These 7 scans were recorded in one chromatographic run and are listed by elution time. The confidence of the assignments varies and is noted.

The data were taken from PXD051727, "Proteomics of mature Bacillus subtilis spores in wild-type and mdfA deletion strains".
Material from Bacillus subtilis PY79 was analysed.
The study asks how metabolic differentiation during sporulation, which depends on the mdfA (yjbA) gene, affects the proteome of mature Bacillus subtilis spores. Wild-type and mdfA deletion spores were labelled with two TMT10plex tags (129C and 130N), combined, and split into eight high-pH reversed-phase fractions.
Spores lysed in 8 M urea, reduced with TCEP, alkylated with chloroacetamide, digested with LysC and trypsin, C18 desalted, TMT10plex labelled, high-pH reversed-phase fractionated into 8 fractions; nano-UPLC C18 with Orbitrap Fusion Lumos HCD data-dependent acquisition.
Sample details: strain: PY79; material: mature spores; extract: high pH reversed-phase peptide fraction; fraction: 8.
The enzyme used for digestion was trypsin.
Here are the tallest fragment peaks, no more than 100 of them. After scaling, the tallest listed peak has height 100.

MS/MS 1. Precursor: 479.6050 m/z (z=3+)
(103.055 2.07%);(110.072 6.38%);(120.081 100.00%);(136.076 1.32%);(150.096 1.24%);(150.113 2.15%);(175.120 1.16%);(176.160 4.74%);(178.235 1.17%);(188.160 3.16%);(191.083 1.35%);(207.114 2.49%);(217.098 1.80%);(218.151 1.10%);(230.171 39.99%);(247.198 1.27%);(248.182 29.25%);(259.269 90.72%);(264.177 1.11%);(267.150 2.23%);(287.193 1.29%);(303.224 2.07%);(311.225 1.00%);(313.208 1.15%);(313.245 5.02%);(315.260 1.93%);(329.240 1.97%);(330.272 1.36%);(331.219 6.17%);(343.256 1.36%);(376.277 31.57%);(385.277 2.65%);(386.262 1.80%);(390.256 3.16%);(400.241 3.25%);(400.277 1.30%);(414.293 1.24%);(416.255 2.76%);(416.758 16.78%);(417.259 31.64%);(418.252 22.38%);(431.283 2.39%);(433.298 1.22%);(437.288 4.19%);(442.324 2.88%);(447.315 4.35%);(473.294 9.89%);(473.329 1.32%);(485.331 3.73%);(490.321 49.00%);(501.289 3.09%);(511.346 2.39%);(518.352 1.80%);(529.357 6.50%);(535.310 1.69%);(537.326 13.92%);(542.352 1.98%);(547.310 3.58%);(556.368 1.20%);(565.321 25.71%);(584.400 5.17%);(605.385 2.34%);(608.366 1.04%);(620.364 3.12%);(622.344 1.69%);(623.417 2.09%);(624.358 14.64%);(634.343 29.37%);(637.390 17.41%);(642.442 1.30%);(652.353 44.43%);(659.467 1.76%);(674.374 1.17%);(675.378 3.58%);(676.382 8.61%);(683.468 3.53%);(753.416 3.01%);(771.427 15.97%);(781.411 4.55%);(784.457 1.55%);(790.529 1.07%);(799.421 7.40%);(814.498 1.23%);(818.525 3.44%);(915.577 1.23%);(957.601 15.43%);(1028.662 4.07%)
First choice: (tmt)-TSFSFFNK(tmt) picked at isotope +1
Confidence: 99%
Matched peaks: 120.081 is immonium F | 230.171 is intact tag | 303.224 is a1 | 331.219 is b1 | 376.277 is y1 | 390.256 is a2 | 400.241 is b2-H2O | 418.252 is b2 | 473.294 is y2-NH3 | 490.321 is y2 | 537.326 is a3 | 547.310 is b3-H2O | 565.321 is b3 | 620.364 is y3-NH3 | 624.358 is a4 | 634.343 is b4-H2O | 637.390 is y3 | 652.353 is b4 | 771.427 is a5 | 781.411 is b5-H2O | 784.457 is y4 | 799.421 is b5

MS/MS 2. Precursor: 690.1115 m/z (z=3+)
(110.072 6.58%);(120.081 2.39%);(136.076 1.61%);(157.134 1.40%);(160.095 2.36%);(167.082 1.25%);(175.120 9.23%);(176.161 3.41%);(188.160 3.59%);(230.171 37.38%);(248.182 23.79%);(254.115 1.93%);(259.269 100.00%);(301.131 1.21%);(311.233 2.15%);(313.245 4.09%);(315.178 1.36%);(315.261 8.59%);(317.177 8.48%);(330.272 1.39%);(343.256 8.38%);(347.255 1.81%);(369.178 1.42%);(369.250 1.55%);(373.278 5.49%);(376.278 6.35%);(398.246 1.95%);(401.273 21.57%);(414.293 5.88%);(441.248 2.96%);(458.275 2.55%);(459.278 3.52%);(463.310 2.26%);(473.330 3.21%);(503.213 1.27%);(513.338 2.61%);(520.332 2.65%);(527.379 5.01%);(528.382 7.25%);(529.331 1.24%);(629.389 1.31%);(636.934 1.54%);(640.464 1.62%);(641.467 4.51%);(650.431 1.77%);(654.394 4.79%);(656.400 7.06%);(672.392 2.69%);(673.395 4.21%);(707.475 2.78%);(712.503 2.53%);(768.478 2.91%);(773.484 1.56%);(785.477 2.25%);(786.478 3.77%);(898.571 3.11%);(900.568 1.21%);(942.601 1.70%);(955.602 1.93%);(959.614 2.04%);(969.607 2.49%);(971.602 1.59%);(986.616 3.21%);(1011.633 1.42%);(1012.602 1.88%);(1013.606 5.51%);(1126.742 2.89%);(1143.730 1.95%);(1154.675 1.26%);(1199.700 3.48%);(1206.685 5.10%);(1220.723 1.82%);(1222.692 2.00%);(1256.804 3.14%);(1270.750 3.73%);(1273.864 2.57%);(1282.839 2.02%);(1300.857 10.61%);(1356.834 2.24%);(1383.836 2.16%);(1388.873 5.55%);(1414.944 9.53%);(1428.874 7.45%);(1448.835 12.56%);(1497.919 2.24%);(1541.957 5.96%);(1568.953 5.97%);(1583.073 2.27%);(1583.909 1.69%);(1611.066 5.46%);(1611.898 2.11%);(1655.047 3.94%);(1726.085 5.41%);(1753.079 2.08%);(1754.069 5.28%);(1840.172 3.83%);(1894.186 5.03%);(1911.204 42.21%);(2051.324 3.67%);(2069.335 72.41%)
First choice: (tmt)-IALIATEK(tmt)LPVPSVR picked at isotope +3
Confidence: 70%
Matched peaks: 175.120 is y1 | 230.171 is intact tag | 315.261 is a1 | 343.256 is b1 | 414.293 is b2 | 441.248 is y4-NH3 | 458.275 is y4 | 527.379 is b3 | 528.382 is b3 isotope | 640.464 is b4 | 641.467 is b4 isotope | 654.394 is y6

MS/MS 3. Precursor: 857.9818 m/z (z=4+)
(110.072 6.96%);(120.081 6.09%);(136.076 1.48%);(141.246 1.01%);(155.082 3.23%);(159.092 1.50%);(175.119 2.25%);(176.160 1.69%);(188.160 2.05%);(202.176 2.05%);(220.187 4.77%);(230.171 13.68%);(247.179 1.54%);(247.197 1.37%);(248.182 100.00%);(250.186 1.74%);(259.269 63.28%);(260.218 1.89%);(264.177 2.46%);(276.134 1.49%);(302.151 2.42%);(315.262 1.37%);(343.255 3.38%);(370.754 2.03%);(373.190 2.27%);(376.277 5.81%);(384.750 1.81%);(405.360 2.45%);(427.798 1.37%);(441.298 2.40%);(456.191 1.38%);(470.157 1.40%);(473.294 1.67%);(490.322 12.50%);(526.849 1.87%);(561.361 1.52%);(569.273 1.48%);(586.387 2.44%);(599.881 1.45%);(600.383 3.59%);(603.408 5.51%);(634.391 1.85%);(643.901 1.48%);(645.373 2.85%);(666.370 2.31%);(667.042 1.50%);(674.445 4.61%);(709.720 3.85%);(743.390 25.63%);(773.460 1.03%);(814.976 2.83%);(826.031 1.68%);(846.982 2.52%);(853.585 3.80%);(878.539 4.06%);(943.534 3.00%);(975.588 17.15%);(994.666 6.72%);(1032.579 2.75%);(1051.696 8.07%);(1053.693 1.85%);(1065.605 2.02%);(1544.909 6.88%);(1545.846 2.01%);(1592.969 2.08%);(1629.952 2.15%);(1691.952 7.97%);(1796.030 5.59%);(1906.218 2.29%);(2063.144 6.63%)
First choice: (tmt)-RPLATILGFSTTGM(ox)PAHELAAAPGFAINK(tmt) picked at isotope +2
Confidence: 98%
Matched peaks: 110.072 is immonium H | 120.081 is immonium F | 230.171 is intact tag | 276.134 is GFA internal | 302.151 is PGF internal | 373.190 is APGF internal | 376.277 is y1 | 384.750 is b5(2+) | 441.298 is b6(2+) | 473.294 is y2-NH3 | 490.322 is y2 | 586.387 is y3-NH3 | 599.881 is b9(2+) | 600.383 is b9(2+) isotope | 603.408 is y3 | 634.391 is b10-H2O(2+) | 666.370 is b17(3+) | 674.445 is y4 | 878.539 is y6 | 975.588 is y7 | 994.666 is b7 | 1051.696 is b8 | 1544.909 is b13 | 1691.952 is b14 | 1796.030 is b16-CH4SO

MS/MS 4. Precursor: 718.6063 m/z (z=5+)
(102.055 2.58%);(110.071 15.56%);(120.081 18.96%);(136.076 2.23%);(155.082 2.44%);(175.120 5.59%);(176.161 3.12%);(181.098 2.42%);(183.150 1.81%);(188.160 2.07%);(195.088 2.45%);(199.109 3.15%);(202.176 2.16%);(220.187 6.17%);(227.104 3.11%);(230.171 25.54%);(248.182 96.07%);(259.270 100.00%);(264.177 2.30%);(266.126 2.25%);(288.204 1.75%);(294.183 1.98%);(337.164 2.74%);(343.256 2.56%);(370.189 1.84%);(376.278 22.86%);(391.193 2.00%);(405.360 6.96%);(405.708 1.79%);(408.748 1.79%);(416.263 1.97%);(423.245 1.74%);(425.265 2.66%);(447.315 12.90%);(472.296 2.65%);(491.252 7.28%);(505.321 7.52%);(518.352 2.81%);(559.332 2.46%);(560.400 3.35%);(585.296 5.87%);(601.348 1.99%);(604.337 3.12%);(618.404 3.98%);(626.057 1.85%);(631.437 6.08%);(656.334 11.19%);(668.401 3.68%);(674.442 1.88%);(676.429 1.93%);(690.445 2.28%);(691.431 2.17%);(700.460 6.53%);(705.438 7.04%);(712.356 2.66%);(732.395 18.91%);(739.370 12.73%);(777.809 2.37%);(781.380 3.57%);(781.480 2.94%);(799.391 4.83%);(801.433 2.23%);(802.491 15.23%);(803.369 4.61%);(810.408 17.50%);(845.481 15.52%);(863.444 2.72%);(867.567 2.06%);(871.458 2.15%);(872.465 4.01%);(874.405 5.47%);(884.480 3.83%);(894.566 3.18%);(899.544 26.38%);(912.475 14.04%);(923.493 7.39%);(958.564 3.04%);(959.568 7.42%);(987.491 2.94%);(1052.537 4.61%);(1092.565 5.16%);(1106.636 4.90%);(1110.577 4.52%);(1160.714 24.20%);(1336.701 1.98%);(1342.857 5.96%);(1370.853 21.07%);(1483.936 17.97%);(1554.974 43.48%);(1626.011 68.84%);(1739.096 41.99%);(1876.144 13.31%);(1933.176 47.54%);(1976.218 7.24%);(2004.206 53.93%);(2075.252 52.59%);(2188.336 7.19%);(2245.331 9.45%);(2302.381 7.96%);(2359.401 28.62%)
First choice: (tmt)-IESFPK(tmt)PIIAAIHGAALGGGLELAM(ox)AC(cam)HIR picked at isotope +1
Confidence: 99%
Matched peaks: 102.055 is immonium E | 110.071 is immonium H | 120.081 is immonium F | 175.120 is y1 | 195.088 is HG internal | 230.171 is intact tag | 266.126 is HGA internal | 288.204 is y2 | 337.164 is HGAA internal | 343.256 is b1 | 425.265 is y3 | 472.296 is b2 | 559.332 is b3 | 585.296 is y4 | 626.057 is b13(3+) | 656.334 is y5 | 739.370 is y6-CH4SO | 803.369 is y6 | 810.408 is y7-CH4SO | 874.405 is y7 | 923.493 is y8-CH4SO | 987.491 is y8 | 1052.537 is y9-CH4SO | 1160.714 is b6 | 1342.857 is a8 | 1370.853 is b8 | 1483.936 is b9 | 1554.974 is b10 | 1626.011 is b11 | 1739.096 is b12 | 1876.144 is b13 | 1933.176 is b14 | 1976.218 is a15 | 2004.206 is b15 | 2075.252 is b16 | 2188.336 is b17 | 2302.381 is b19 | 2359.401 is b20

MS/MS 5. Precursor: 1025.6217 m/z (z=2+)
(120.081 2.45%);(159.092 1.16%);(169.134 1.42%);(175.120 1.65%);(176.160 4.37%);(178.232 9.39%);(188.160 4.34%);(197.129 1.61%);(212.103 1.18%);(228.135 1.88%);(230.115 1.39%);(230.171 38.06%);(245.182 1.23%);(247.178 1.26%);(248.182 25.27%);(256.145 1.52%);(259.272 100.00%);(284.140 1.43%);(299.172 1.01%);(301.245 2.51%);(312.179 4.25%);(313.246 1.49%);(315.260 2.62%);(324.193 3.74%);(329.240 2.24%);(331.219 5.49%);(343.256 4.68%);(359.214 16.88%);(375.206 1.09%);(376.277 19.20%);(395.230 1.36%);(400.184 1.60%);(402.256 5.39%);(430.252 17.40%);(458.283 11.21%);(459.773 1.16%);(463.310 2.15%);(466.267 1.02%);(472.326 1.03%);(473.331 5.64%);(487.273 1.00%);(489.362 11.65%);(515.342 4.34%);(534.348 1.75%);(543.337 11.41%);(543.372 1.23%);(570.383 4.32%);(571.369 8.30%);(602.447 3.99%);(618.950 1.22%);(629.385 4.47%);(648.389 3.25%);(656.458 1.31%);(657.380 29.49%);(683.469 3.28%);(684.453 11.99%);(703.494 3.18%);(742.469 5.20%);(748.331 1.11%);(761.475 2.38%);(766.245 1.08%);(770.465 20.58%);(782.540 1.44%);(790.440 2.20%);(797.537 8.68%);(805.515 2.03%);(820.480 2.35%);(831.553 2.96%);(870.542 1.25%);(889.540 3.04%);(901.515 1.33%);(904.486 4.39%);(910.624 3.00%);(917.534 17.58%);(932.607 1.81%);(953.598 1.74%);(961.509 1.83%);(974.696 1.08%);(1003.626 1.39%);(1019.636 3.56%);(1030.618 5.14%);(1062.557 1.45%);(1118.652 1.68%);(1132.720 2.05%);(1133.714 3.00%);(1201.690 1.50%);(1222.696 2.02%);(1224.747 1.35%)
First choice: (tmt)-EALNLFLSTQTIIK(tmt) picked at isotope +1
Confidence: 99%
Matched peaks: 120.081 is immonium F | 230.171 is intact tag | 299.172 is ALN internal | 331.219 is a1 | 359.214 is b1 | 375.206 is NLF internal | 376.277 is y1 | 402.256 is a2 | 430.252 is b2 | 489.362 is y2 | 515.342 is a3 | 543.337 is b3 | 602.447 is y3 | 629.385 is a4 | 657.380 is b4 | 703.494 is y4 | 742.469 is a5 | 770.465 is b5 | 831.553 is y5 | 889.540 is a6 | 917.534 is b6 | 932.607 is y6 | 1019.636 is y7 | 1030.618 is b7 | 1132.720 is y8 | 1133.714 is y8 isotope

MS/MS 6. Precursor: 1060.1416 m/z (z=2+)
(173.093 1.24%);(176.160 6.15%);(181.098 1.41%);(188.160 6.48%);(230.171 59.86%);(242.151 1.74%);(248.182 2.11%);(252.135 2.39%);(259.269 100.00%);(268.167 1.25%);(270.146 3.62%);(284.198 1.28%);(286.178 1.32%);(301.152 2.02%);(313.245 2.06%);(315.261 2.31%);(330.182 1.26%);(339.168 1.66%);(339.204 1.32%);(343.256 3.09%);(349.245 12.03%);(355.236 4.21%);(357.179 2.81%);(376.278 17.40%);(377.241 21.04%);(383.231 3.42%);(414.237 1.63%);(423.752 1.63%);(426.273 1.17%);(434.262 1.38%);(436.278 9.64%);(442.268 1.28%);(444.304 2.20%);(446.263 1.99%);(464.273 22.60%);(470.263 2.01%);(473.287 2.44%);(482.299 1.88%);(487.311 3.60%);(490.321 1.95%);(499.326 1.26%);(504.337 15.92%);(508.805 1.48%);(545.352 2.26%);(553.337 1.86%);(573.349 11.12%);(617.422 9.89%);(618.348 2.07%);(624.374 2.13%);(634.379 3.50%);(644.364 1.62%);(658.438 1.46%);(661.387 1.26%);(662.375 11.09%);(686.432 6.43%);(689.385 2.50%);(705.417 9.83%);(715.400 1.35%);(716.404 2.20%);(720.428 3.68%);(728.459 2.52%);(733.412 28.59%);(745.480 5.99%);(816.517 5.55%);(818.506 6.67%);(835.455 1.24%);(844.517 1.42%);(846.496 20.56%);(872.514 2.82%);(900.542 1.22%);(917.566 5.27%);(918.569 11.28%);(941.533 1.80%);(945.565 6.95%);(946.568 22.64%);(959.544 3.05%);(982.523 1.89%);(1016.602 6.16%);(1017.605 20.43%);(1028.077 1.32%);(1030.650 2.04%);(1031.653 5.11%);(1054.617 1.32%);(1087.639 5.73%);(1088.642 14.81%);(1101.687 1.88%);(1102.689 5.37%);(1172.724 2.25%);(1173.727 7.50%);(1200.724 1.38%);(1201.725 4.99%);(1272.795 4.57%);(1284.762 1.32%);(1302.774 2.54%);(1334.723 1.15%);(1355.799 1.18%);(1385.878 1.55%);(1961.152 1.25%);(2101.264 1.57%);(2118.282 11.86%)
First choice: (tmt)-FSPTAIVAAITAQIQK(tmt) picked at isotope +2
Confidence: 99%
Matched peaks: 230.171 is intact tag | 242.151 is VAA internal | 252.135 is PTA-H2O internal | 268.167 is TAI-H2O internal | 270.146 is PTA internal | 284.198 is AIV internal | 286.178 is TAI internal | 301.152 is TAQ internal | 349.245 is a1 | 355.236 is AIVA internal | 357.179 is SPTA internal | 376.278 is y1 | 377.241 is b1 | 383.231 is PTAI internal | 414.237 is ITAQ internal | 436.278 is a2 | 446.263 is b2-H2O | 464.273 is b2 | 482.299 is PTAIV internal | 487.311 is y2-NH3 | 504.337 is y2 | 553.337 is PTAIVA internal | 617.422 is y3 | 634.379 is a4 | 644.364 is b4-H2O | 662.375 is b4 | 705.417 is a5 | 715.400 is b5-H2O | 716.404 is b5-H2O isotope | 728.459 is y12(2+) | 733.412 is b5 | 745.480 is y4 | 816.517 is y5 | 818.506 is y14-H2O(2+) | 846.496 is b6 | 900.542 is y6-NH3 | 917.566 is y6 | 918.569 is y6 isotope | 945.565 is b7 | 946.568 is b7 isotope | 1016.602 is b8 | 1017.605 is b8 isotope | 1030.650 is y7 | 1031.653 is y7 isotope | 1087.639 is b9 | 1088.642 is b9 isotope | 1101.687 is y8 | 1102.689 is y8 isotope | 1172.724 is y9 | 1173.727 is y9 isotope | 1200.724 is b10 | 1201.725 is b10 isotope

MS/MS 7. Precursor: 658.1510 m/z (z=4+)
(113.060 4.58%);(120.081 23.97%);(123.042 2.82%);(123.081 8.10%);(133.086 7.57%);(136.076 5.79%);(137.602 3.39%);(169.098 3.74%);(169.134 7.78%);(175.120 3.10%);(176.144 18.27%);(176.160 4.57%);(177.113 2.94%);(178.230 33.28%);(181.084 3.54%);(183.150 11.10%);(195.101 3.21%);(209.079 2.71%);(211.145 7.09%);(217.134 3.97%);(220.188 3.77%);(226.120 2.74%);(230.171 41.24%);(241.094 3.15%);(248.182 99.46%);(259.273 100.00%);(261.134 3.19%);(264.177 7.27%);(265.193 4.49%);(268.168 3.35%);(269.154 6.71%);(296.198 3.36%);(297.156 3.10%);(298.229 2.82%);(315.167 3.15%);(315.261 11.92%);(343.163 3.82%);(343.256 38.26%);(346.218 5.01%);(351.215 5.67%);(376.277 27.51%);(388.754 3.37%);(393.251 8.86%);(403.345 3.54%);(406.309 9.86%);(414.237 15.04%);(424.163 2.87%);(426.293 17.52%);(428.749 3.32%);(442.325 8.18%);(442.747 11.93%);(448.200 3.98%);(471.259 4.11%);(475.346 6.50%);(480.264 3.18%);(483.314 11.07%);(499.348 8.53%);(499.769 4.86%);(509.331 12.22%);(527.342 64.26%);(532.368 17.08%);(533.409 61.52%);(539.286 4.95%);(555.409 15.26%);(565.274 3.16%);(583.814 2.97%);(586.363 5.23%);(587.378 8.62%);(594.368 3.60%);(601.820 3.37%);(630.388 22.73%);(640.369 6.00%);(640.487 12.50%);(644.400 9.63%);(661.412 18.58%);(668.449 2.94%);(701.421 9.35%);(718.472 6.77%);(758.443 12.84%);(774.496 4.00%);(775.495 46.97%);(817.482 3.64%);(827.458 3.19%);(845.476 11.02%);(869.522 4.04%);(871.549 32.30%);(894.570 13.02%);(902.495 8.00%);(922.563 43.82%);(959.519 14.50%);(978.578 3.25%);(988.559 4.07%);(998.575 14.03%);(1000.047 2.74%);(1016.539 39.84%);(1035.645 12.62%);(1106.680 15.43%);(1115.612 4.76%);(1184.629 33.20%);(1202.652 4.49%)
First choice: (tmt)-LVIYGFLAPVVNELPIEGVK(tmt) picked at isotope +1
Confidence: 95%
Matched peaks: 120.081 is immonium F | 136.076 is immonium Y | 230.171 is intact tag | 268.168 is APV internal | 296.198 is PVV internal | 315.261 is a1 | 343.163 is VNE internal | 343.256 is b1 | 376.277 is y1 | 442.325 is b2 | 475.346 is y2 | 532.368 is y3 | 539.286 is PVVNE internal | 555.409 is b3 | 661.412 is y4 | 718.472 is b4 | 774.496 is y5 | 775.495 is b5 | 871.549 is y6 | 894.570 is a6 | 922.563 is b6 | 1035.645 is b7 | 1106.680 is b8